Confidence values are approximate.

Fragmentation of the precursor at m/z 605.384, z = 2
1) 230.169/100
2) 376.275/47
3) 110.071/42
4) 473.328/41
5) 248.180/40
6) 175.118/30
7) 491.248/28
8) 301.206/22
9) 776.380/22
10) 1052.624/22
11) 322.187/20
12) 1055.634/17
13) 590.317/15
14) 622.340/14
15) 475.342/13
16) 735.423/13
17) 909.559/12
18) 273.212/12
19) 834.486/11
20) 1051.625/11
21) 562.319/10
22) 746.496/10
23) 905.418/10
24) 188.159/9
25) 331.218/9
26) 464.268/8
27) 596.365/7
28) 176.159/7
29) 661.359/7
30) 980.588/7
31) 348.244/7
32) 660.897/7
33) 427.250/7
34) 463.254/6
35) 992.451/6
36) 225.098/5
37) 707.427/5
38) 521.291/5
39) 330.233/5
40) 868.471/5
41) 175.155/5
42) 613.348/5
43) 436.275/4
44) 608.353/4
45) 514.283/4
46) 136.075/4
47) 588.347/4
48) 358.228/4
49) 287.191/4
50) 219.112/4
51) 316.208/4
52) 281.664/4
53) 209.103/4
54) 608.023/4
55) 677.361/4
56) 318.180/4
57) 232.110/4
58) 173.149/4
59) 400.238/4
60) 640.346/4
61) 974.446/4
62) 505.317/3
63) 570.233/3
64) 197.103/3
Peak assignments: y1 at 376.275; y2 at 475.342; y5 at 746.496; y6 at 909.559; b1 at 301.206; b2 at 464.268; b3 at 521.291; b4 at 622.340; b5 at 735.423; b6 at 834.486; a1 at 273.212; a2 at 436.275; a5 at 707.427; imm(Y) at 136.075; tag ion at 230.169
Potential peptides: {"(tmt)-AYGTIVK(tmt)": "99%"}
Share of listed intensity explained: 37%
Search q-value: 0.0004
Organism: Mus musculus
Neutral mass: 1208.753 Da
Residues whose order the peaks leave open: none

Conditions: Organisms in this study: Homo sapiens and Mus musculus. Conditions of this sample: method: TMT isobaric labelling, high pH reversed-phase fractionation, nanoLC-MS/MS DDA; fraction: fraction 3. The peptides result from digestion with trypsin. The experiment used HCD for fragmentation.